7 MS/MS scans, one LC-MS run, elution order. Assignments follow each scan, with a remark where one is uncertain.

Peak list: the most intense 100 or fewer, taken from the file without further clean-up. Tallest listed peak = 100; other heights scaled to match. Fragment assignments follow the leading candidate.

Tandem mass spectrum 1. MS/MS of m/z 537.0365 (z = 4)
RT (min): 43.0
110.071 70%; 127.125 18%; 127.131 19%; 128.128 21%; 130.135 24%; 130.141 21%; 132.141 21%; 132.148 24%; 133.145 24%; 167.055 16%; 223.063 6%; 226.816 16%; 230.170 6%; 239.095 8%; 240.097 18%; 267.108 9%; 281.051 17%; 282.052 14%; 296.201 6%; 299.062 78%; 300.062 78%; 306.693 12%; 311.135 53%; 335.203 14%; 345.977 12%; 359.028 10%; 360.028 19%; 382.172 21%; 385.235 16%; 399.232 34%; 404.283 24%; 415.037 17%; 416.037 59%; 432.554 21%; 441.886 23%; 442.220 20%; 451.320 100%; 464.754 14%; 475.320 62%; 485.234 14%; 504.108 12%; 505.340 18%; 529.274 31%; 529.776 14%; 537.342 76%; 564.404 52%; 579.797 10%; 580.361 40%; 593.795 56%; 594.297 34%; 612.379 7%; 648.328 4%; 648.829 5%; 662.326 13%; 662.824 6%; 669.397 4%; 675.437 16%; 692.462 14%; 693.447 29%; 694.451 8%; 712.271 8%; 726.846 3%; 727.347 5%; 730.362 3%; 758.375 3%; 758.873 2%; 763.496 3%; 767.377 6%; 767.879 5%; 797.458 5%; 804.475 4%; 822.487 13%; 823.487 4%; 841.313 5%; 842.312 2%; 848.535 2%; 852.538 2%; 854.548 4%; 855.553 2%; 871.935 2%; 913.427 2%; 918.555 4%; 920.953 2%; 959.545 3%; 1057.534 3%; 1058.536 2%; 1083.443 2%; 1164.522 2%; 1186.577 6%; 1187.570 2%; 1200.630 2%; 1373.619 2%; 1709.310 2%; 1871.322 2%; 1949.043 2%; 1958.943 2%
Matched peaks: 110.07: imm(H) | 127.13: reporter ion | 127.13: reporter ion | 128.13: reporter ion | 130.14: reporter ion | 130.14: reporter ion | 132.14: reporter ion | 132.15: reporter ion | 133.15: reporter ion | 267.11: internal EH | 306.69: b3++ | 335.20: b4++ | 399.23: b5++ | 404.28: b1 | 441.89: b9+++ | 442.22: b9+++ iso1 | 451.32: y1 | 464.75: b6++ | 475.32: b2 | 529.27: b7++ | 529.78: b7++ iso1 | 580.36: y2 | 593.80: b8++ | 594.30: b8++ iso1 | 612.38: b3 | 662.33: b9++ | 662.82: b9++ iso1 | 669.40: b4 | 675.44: y3-H2O | 693.45: y3 | 694.45: y3 iso1 | 726.85: b10++ | 727.35: b10++ iso1 | 730.36: y9-NH3++ | 758.38: y10-H2O++ | 758.87: y10-H2O++ iso1 | 767.38: y10++ | 767.88: y10++ iso1 | 797.46: b5 | 804.48: y4-H2O | 822.49: y4 | 823.49: y4 iso1 | 959.55: y5 | 1057.53: b7 | 1058.54: b7 iso1 | 1186.58: b8 | 1187.57: b8 iso1
Best hit: [TMTpro]-VAHGQMEEHELEK[TMTpro]
Est. probability: 0.98
Other candidates: -
Mass error: -0.6 ppm
Share of listed intensity explained: 54%
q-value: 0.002
Observed mass: 2144.117 Da
Order not fixed by the main ion series: none

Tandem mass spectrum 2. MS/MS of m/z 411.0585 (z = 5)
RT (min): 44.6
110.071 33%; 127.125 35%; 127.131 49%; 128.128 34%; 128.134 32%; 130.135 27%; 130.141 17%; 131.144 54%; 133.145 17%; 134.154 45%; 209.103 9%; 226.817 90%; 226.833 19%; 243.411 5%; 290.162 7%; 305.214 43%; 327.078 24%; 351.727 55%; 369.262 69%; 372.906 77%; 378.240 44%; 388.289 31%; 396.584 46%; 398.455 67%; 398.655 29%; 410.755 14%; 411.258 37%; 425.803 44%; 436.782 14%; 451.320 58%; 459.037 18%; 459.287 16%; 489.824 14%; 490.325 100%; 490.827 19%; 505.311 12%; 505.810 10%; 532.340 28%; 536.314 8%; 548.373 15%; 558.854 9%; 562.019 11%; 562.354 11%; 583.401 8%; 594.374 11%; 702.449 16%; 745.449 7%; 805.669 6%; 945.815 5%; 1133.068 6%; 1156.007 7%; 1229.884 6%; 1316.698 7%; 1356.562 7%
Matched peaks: none
Best hit: no reliable match
Observed mass: 2050.256 Da

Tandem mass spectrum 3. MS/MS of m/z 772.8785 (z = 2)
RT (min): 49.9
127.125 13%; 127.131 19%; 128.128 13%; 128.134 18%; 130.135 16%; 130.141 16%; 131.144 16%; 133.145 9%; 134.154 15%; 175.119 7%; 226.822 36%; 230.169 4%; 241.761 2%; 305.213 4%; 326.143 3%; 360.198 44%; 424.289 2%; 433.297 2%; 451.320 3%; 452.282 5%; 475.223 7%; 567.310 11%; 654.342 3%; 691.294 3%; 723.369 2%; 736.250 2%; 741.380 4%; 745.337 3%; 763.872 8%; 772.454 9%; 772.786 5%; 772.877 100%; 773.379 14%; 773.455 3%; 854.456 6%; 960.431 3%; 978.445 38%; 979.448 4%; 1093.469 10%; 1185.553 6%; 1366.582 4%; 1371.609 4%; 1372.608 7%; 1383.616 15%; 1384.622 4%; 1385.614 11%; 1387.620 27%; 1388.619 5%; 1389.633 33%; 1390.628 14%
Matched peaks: none
Best hit: no confident match
Observed mass: 1543.742 Da

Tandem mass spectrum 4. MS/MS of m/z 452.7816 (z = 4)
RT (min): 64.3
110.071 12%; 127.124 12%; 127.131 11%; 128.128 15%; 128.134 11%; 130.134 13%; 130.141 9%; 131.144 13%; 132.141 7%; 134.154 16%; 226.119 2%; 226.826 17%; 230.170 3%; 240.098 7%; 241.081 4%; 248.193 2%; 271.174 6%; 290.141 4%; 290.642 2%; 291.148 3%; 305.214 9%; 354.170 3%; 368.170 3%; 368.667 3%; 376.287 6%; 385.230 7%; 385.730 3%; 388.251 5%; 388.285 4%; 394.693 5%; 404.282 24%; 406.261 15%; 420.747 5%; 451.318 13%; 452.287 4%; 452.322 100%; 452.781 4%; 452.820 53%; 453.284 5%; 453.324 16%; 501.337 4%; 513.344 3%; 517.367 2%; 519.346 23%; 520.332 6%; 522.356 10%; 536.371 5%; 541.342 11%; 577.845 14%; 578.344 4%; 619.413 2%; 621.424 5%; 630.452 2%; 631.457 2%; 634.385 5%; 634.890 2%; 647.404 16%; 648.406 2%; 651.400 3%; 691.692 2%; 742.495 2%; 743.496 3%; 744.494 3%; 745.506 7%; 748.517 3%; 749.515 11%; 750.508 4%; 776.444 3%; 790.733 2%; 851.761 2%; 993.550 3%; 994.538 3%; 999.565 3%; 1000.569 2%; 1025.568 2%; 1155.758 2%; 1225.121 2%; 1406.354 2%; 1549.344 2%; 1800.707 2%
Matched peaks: 110.07: imm(H) | 127.12: reporter ion | 127.13: reporter ion | 128.13: reporter ion | 128.13: reporter ion | 130.13: reporter ion | 130.14: reporter ion | 131.14: reporter ion | 132.14: reporter ion | 134.15: reporter ion | 271.17: b2++ | 305.21: whole tag | 376.29: a1 | 385.23: b4++ | 385.73: b4++ iso1 | 404.28: b1 | 420.75: b5++ | 452.78: parent++++ | 513.34: a2 | 520.33: y6++ | 541.34: b2 | 577.85: y7++ | 578.34: y7++ iso1 | 634.39: y8++ | 634.89: y8++ iso1
Best hit: [TMTpro]-VHIDAFTLK[TMTpro]R
Est. probability: 0.75
Other candidates: -
Observed mass: 1807.097 Da

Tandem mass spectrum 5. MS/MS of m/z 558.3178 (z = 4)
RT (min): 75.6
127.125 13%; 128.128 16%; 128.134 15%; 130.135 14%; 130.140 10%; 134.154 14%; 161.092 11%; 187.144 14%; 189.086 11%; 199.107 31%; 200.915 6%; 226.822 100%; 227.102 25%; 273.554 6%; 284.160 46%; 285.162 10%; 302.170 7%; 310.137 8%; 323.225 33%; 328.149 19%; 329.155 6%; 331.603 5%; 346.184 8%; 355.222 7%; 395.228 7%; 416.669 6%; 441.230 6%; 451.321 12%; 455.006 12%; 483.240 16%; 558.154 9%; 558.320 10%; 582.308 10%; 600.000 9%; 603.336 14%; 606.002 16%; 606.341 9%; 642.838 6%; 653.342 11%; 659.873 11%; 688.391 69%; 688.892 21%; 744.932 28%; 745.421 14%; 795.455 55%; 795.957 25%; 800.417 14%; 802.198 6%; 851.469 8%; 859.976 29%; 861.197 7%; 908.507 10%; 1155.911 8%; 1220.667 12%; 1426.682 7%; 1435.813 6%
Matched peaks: none
Best hit: none found
Observed mass: 2229.242 Da

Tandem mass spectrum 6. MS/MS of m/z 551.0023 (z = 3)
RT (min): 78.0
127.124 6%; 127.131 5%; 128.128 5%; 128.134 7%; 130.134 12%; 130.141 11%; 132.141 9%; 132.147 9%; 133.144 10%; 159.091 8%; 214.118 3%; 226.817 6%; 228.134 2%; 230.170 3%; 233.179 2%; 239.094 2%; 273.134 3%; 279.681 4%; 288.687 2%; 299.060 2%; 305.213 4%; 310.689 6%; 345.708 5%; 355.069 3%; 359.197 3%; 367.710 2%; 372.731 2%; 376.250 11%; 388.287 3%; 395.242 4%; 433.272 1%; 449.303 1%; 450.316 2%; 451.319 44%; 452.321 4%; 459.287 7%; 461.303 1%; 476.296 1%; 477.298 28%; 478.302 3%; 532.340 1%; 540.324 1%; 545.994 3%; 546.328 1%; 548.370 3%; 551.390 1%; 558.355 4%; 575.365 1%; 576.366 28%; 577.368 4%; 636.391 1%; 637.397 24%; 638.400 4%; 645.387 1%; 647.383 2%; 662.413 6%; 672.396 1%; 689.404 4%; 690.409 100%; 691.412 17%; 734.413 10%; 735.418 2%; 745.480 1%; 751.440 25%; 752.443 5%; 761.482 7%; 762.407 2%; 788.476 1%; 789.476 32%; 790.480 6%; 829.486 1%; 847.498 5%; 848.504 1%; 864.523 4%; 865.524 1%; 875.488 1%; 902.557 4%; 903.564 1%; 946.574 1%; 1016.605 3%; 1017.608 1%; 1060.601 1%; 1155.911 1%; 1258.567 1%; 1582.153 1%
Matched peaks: none
Best hit: unidentified
Observed mass: 1649.985 Da
A peptide near this m/z would explain some peaks: [TMTpro]-ATVNVLNWK[TMTpro], charge 3, m/z 551.67; its peaks: 451.32: y1 | 477.30: b2 | 576.37: b3 | 637.40: y2 | 690.41: b4 | 751.44: y3 | 789.48: b5 | 864.52: y4 | 902.56: b6 | 1016.61: b7

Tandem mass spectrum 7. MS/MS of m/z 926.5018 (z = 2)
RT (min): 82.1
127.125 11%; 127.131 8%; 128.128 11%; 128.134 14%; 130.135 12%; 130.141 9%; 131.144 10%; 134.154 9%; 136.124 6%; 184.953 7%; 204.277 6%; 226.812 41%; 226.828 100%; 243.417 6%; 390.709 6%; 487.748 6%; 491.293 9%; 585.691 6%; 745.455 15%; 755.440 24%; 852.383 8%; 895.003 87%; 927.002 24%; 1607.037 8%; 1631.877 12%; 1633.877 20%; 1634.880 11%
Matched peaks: none
Best hit: no reliable match
Observed mass: 1850.989 Da

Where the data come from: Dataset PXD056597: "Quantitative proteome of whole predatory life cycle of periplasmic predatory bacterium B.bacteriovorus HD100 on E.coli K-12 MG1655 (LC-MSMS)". Taxonomy: Bdellovibrio bacteriovorus HD100. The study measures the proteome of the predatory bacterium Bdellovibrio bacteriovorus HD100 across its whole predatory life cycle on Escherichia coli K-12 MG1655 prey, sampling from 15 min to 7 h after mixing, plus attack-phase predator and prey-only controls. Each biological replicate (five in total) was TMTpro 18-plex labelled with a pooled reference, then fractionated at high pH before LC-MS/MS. The sample: strain: HD100 and K-12 MG1655; material: cell pellet; genotype: wild type; medium: Ca/HEPES buffer. Peptides were produced with trypsin as the protease. MS instrument: Orbitrap Fusion Lumos.